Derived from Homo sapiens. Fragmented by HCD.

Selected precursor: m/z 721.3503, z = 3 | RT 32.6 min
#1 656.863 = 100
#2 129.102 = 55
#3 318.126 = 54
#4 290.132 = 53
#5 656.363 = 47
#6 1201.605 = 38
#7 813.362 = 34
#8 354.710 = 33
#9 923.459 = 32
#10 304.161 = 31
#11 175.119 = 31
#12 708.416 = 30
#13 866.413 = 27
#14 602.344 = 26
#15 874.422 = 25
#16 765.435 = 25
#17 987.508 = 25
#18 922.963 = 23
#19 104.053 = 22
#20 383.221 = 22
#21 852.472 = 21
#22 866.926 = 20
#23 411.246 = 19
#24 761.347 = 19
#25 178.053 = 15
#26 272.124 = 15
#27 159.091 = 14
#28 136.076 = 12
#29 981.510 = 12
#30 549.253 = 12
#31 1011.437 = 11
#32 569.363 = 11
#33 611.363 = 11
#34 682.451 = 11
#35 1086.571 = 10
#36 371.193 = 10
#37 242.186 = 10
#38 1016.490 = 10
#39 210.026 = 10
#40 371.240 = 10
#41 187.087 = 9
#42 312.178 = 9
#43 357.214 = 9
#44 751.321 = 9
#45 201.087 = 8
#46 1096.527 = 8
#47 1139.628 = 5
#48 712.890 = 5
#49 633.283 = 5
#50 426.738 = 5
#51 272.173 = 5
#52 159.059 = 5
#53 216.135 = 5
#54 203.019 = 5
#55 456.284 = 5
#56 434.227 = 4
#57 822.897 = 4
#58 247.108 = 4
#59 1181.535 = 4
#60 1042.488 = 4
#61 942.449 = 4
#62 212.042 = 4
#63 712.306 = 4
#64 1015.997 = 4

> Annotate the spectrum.
175.119 y(1), 312.178 y(2), 411.246 y(3), 611.363 y(5), 708.416 y(6), 354.710 y(6)²⁺, 765.435 y(7), 383.221 y(7)²⁺, 852.472 y(8), 426.738 y(8)²⁺, 981.510 y(9), 1096.527 y(10), 822.897 y(14)²⁺, 866.413 y(15)²⁺, 922.963 y(16)²⁺, 1015.997 y(17)²⁺, 318.126 b(2), 1181.535 b(9), 290.132 a(2), 104.053 imm. M, 136.076 imm. Y, 159.091 imm. W, 923.459 y(16)²⁺ M+1

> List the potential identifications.
MWISKQEYDESGPSIVHR [very strong]

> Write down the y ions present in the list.
y1, y2, y3, y5, y6, y7, y8, y9, y10, y14, y15, y16 and y17.

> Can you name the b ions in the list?
b2 and b9.

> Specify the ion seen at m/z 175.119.
The annotation at m/z 175.119 is y(1), which stands for the last residue (R), charge 1+.

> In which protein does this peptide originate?
Actin, cytoplasmic 2 (ACTG1, P63261), residues 355 to 372 (other genes whose proteins hold it: 6).